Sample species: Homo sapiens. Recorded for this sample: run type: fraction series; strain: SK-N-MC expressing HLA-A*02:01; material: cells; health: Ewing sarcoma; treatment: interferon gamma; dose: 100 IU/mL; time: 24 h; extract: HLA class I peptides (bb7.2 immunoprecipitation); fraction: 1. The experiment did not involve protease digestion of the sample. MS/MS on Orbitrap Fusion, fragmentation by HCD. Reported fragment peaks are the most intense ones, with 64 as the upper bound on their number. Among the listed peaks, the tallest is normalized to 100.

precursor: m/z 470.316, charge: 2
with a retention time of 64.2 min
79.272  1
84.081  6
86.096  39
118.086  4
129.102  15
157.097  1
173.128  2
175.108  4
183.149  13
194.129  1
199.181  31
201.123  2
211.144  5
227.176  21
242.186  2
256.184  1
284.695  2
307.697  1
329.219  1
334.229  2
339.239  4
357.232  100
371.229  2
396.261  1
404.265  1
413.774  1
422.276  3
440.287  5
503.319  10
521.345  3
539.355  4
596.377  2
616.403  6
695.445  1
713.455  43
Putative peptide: LLPIKTVGV, probability 99%
Elemental formula: C45H82N10O11; Calculated mass: 938.6165 Da; Intensity explained: 90%; Bond coverage: 6 of 8; Protein's organism: Homo sapiens; Observed mass: 938.617 Da
Peak labels: 357.232 [y7^2+] | 713.455 [y7] | 86.096 [immonium L/I] | 199.181 [a2] | 227.176 [b2] | 183.149 [int. LP-CO] | 503.319 [y5] | 616.403 [y6] | 84.081 [immonium K-NH3] | 440.287 [int. PIKT] | 211.144 [int. LP] | 175.108 [y2] | 539.355 [int. PIKTV] | 339.239 [int. PIK] | 118.086 [y1] | 173.128 [int. TV-CO] | 596.377 [int. PIKTVG] | 242.186 [int. IK] | 201.123 [int. TV] | 329.219 [int. KTV] | 413.774 [y8^2+] | 695.445 [y7-H2O] | 157.097 [y2-H2O]